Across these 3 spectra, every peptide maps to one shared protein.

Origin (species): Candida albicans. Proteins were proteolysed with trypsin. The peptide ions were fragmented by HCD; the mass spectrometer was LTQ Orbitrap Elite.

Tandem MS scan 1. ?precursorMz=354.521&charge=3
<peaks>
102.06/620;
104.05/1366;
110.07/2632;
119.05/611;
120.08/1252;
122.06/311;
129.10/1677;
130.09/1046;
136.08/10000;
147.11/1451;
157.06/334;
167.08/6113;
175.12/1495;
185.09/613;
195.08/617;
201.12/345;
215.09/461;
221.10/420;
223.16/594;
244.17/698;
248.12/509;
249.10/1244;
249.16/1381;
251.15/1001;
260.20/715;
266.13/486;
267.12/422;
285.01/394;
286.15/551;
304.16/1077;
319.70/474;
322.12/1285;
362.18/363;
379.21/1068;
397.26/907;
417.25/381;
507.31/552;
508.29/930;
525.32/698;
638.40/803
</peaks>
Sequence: EMYLQHLK (0.99)
Ion assignments:
102.06 a(1)
104.05 immonium M
110.07 immonium H
129.10 y(1)-H2O
130.09 y(1)-NH3
136.08 immonium Y
147.11 y(1)
223.16 int HL-CO
251.15 int HL
260.20 y(2)
266.13 int QH
319.70 y(5)++
379.21 int LQH
397.26 y(3)
507.31 y(4)-H2O
508.29 y(4)-NH3
525.32 y(4)
638.40 y(5)

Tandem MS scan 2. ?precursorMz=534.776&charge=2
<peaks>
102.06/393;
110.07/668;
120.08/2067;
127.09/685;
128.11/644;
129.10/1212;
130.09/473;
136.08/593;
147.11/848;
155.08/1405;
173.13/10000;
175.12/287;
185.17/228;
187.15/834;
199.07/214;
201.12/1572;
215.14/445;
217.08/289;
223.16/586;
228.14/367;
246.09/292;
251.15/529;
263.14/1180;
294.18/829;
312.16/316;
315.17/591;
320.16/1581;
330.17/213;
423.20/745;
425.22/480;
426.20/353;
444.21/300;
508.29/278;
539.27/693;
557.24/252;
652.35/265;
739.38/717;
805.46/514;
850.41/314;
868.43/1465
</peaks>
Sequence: SIESINMFK (0.99)
Ion assignments:
102.06 immonium E
120.08 immonium F
129.10 y(1)-H2O
130.09 y(1)-NH3
147.11 y(1)
173.13 a(2)
199.07 int ES-H2O
201.12 b(2)
217.08 int ES
228.14 int IN
246.09 int NM
294.18 y(2)
312.16 b(3)-H2O
315.17 int SIN
330.17 b(3)
425.22 y(3)
444.21 int ESIN
539.27 y(4)
652.35 y(5)
739.38 y(6)
850.41 y(7)-H2O
868.43 y(7)

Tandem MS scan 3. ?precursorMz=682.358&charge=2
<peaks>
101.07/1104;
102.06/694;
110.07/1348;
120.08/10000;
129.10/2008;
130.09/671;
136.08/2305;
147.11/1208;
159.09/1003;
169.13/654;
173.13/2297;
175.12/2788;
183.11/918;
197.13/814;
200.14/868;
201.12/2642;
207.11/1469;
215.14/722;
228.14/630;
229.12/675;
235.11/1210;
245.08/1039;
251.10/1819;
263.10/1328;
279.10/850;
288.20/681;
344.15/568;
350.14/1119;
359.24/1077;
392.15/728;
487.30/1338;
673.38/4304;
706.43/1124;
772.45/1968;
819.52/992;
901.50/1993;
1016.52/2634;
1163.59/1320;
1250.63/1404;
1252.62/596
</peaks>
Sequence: LSFDEVWQALR (0.99)
Ion assignments:
101.07 immonium Q
102.06 immonium E
120.08 immonium F
159.09 immonium W
173.13 a(2)
175.12 y(1)
183.11 b(2)-H2O
201.12 b(2)
207.11 int SF-CO
229.12 int EV
235.11 int SF
245.08 int DE
263.10 int FD
288.20 y(2)
344.15 int DEV
350.14 int SFD
359.24 y(3)
392.15 int FDE
487.30 y(4)
673.38 y(5)
772.45 y(6)
901.50 y(7)
1016.52 y(8)
1163.59 y(9)
1250.63 y(10)

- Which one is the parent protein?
  ER oxidoreductin (ERO1, A0A1D8PER8).

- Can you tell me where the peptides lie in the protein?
  SIESINMFK (421-429), EMYLQHLK (430-437), LSFDEVWQALR (517-527).

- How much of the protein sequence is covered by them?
  Covered: 28 of 580 residues = 5%.